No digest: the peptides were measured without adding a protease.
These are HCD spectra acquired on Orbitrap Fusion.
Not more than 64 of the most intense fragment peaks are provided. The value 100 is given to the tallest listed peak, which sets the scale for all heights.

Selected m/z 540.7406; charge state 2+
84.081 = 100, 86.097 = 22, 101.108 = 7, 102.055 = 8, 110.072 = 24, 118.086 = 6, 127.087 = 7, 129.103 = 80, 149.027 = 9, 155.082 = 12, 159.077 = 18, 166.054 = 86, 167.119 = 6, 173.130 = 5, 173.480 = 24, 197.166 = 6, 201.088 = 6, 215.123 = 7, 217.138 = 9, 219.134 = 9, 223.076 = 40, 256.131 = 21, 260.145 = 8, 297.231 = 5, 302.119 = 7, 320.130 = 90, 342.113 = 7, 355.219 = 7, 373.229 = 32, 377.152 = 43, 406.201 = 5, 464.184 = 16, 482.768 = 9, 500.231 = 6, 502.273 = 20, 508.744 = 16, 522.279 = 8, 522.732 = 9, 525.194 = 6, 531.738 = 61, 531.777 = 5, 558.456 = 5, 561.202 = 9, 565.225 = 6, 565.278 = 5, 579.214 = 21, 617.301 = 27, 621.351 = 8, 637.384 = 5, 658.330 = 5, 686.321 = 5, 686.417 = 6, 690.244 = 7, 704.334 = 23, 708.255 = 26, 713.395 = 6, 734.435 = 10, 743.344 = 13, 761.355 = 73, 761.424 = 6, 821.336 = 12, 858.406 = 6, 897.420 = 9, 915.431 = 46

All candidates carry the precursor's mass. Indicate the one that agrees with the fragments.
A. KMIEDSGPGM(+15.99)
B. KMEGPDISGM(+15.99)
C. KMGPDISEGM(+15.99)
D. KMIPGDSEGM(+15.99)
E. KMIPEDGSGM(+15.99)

It's A: KMIEDSGPGM(+15.99). How many b and y ions match? 16 for A, 6 for B, 6 for C, 8 for D and 8 for E.

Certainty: secure
Annotation: 166.05 y1; 223.08 y2; 320.13 y3; 377.15 y4; 464.18 y5; 579.21 y6; 708.26 y7; 821.34 y8; 260.15 b2; 373.23 b3; 502.27 b4; 617.30 b5; 704.33 b6; 761.36 b7; 858.41 b8; 915.43 b9; 159.08 y2-64; 256.13 y3-64; 302.12 y3-18; 561.20 y6-18; 690.24 y7-18; 355.22 b3-18; 686.32 b6-18; 743.34 b7-18; 897.42 b9-18; 101.11 a1; 508.74 p-64^2; 531.74 p-18^2; 127.09 internal GP-28; 155.08 internal GP; 84.08 Imm-K-17; 86.10 Imm-L/I; 102.06 Imm-E